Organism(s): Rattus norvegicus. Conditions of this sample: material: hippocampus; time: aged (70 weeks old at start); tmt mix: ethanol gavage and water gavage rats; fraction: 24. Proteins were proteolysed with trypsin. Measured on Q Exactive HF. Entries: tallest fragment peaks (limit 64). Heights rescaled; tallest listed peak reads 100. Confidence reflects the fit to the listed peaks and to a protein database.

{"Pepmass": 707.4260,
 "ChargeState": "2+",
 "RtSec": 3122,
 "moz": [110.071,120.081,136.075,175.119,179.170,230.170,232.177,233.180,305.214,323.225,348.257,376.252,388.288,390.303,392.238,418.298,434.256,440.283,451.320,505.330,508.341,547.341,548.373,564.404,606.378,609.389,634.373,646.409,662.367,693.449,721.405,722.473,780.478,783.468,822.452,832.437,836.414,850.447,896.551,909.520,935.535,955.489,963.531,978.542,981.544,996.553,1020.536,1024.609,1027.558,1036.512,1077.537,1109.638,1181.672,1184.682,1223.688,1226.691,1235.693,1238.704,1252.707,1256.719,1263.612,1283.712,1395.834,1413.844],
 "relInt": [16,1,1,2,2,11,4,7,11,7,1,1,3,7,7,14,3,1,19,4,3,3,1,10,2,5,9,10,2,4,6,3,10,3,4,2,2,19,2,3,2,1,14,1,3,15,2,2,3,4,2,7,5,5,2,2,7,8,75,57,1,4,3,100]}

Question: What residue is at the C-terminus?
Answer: K, lysine.

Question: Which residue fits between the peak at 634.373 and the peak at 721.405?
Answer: Here the gap is 87.032, a match for serine (S) with its residue mass of 87.032.

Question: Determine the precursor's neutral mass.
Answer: (m/z − 1.00728) × 2 = 1412.837 Da.

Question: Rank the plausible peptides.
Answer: (tmtpro)-LSESELK(tmtpro)
Confidence: 99%

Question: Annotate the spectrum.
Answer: p (1413.84); y1 (451.32); b5 (850.45); y6 (996.55); b1 (418.30); b6 (963.53); tag ion (305.21); y4 (780.48); y2 (564.40); b3 (634.37); a1 (390.30); b4 (721.41); b2 (505.33); y3 (693.45); a5 (822.45); y5 (909.52); b5-H2O (832.44); a3 (606.38); a6 (935.54); y6-H2O (978.54)

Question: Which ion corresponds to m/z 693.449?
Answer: m/z 693.449 is labelled y3, which refers to the last 3 residues (ELK), charge 1+.

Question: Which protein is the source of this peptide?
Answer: Tropomodulin 3 (Tmod3, F7F0R0), residues 24 to 30.

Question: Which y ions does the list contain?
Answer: y1, y2, y3, y4, y5 and y6.

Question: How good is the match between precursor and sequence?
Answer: Calculated m/z: 707.4259; error: +0.2 ppm.